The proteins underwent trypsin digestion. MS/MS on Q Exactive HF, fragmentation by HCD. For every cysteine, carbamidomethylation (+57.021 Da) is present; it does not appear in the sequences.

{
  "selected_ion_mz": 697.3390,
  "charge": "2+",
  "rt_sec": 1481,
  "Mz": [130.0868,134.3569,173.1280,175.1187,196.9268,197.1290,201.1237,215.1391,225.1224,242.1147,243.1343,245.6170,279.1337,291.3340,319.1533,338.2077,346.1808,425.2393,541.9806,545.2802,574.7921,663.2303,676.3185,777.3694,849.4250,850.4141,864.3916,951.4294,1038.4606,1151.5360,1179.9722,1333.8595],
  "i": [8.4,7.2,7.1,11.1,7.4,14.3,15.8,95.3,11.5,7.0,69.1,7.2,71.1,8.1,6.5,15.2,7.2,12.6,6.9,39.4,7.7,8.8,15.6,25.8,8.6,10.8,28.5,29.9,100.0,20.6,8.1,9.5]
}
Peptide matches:
#1 ELISSSTMGAAGNR, probability 0.99
Elemental formula: C55H96N18O22S
Calculated mass: 1392.6667 Da
Measured neutral mass: 1392.663 Da
Peptide ends: one end was not made by the enzyme
Residues the ladder does not order: E1-L2, G9-A11, G12-N13
Peak assignments: int(IS-CO) (173.1280), y1 (175.1187), int(IS) (201.1237), a2 (215.1391), b2-H2O (225.1224), b2 (243.1343), b3-H2O (338.2077), y3 (346.1808), b4-H2O (425.2393), y6 (545.2802), y7 (676.3185), y8 (777.3694), y9 (864.3916), y10 (951.4294), y11 (1038.4606), y12 (1151.5360)